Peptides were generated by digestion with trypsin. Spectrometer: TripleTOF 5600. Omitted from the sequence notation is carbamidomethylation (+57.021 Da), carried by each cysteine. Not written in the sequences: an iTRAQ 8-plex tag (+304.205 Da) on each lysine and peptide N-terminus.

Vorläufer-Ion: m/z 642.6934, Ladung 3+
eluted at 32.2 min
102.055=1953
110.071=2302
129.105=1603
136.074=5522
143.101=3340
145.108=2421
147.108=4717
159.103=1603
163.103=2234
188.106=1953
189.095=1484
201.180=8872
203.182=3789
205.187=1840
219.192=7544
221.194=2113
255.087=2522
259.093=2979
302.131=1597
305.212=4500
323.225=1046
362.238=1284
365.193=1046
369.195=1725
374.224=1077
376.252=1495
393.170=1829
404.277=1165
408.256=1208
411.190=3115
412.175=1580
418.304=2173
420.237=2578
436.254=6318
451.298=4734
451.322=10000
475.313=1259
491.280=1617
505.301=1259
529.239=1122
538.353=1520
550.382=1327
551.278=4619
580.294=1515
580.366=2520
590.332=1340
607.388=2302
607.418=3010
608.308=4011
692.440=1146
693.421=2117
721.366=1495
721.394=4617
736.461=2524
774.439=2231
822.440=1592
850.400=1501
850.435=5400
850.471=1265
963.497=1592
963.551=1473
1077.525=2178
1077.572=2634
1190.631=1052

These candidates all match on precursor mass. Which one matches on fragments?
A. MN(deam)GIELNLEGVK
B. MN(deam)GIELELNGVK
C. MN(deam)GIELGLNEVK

Answer: A

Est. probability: 99%
Assignments: {"imm E": 102.055, "a1": 408.256, "b1": 436.254, "y1": 451.322, "y2": 550.382, "b2": 551.278, "y3": 607.418, "b3": 608.308, "b4": 721.394, "y4": 736.461, "a5": 822.440, "b5": 850.435, "b6": 963.497, "precursor++": 963.551, "b7": 1077.572, "b8": 1190.631}